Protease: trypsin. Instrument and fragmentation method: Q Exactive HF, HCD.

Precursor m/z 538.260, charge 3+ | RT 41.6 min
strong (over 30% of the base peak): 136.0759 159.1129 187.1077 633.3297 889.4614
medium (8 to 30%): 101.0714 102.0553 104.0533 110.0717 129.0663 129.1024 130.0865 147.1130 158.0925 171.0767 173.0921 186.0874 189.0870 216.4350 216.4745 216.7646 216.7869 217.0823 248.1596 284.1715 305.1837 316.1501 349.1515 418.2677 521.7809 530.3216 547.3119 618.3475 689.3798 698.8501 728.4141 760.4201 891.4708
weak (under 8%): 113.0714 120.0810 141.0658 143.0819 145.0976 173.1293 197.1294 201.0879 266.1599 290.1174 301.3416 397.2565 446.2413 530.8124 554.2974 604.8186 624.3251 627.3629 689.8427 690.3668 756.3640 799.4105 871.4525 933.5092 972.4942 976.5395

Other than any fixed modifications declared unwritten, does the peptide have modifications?
None to report.

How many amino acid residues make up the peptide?
Number of residues: 14.

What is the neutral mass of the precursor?
First m/z − 1.00728, then × 3: 1611.758 Da.

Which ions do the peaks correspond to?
[(147.11, "y1 +K"), (248.16, "y2 +T"), (976.54, "y8"), (554.30, "y9 2+ +M"), (604.82, "y10 2+ +T"), (633.33, "y11 2+ +G"), (698.85, "y12 2+ +M"), (756.36, "y13 2+ +D"), (217.08, "b2 +TD"), (129.10, "y1-H2O"), (130.09, "y1-NH3"), (624.33, "y11-H2O 2+"), (689.84, "y12-H2O 2+"), (189.09, "a2"), (290.12, "internal-MGT"), (101.07, "imm(Q)"), (102.06, "imm(E)"), (104.05, "imm(M)")]

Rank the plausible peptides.
TDMGTMQERITTTK, 0.99

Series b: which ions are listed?
b2.

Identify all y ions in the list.
y1, y2, y8, y9, y10, y11, y12 and y13.

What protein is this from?
ATP synthase F(1) complex catalytic subunit beta, mitochondrial (Atp5f1b, P56480), residues 337 to 350.